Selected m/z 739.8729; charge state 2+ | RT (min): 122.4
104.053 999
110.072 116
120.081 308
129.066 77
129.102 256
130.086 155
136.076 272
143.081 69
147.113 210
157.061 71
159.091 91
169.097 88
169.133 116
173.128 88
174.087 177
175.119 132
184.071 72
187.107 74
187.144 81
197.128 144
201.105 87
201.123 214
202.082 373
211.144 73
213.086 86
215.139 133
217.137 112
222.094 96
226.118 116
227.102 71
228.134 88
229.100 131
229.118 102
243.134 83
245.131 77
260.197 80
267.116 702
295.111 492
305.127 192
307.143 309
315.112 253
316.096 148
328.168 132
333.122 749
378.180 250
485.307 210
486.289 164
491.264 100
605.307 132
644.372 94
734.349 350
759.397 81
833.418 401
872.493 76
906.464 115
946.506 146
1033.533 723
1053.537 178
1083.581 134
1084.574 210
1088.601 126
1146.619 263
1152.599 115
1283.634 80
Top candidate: NSMISLVENLAC[Carbamidomethyl]K (confidence 99%)
Modified residues: carbamidomethylation on C12
Formula: C61H107N17O21S2
Error: +2.9 ppm
Cleavages seen: 11 of 12
Measured neutral mass: 1477.731 Da
Order taken from the database: N1-S2
Peak labels: immonium M at 104.053, b3 at 333.122, y9 at 1033.533, y7 at 833.418, b2 at 202.082, y6 at 734.349, y2 at 307.143, y10 at 1146.619, y1-H2O at 129.102, b3-H2O at 315.112, y3 at 378.180, int(IS) at 201.123, y1 at 147.113, a3 at 305.127, a2 at 174.087, y1-NH3 at 130.086, b3-NH3 at 316.096, y8 at 946.506, y5 at 605.307, int(MI-CO) at 217.137, int(VE) at 229.118, y4 at 491.264, int(NL) at 228.134, int(IS-CO) at 173.128, int(MI) at 245.131, b2-H2O at 184.071
Likely also present: VPMVFFDTTPIGR (2+), giving y1 at 175.119, b2 at 197.128, b3 at 328.168, y6 at 644.372, y7 at 759.397, y8 at 906.464, y9 at 1053.537, y10 at 1152.599

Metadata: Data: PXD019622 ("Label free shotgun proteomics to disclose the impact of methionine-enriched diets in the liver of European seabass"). The sample originates from Dicentrarchus labrax. Proteolysis was carried out with trypsin. Spectra from Q Exactive.